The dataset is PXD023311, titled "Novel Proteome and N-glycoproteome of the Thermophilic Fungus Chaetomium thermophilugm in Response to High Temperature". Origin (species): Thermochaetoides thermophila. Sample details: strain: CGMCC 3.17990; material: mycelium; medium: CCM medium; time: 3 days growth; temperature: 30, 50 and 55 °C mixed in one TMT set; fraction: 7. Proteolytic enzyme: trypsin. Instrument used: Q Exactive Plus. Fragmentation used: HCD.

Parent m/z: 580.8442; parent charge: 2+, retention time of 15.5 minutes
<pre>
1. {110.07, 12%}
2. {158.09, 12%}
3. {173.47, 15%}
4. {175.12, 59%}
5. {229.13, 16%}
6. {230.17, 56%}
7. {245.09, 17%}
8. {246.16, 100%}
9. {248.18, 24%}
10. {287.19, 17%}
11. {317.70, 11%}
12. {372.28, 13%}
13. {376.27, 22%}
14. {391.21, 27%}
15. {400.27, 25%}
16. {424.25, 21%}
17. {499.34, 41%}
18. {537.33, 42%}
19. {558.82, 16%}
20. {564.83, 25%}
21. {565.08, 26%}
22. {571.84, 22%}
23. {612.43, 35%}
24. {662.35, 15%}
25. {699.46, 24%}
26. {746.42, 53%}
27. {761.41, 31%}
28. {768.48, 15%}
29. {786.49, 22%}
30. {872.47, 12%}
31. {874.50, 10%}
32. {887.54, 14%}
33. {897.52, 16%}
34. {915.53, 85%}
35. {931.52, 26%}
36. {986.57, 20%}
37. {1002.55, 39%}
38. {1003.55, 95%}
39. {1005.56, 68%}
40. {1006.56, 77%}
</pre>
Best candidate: (tmt)-GIVISSEAR
Confidence in the match: 99%
Modifications: a TMT 6/10/11-plex tag on the N-terminus | Formula: C47[13C]4H90N13[15N]O16 | Precursor error: -2.2 ppm | Backbone bonds with an ion: 8 of 8 | Protein: Ribonuclease P-like protein (CTHT_0058950, G0SCZ8) | Protein positions: 216-224 | Observed mass: 1159.674 Da | Order not shown by the fragments: none
Matched peaks:
- 175.12: y1
- 246.16: y2
- 662.35: y6
- 761.41: y7
- 874.50: y8
- 287.19: b1
- 400.27: b2
- 499.34: b3
- 612.43: b4
- 699.46: b5
- 786.49: b6
- 915.53: b7
- 986.57: b8
- 158.09: y1-NH3
- 229.13: y2-NH3
- 768.48: b6-H2O
- 897.52: b7-H2O
- 372.28: a2
- 887.54: a7
- 571.84: precursor-H2O++
- 230.17: tag ion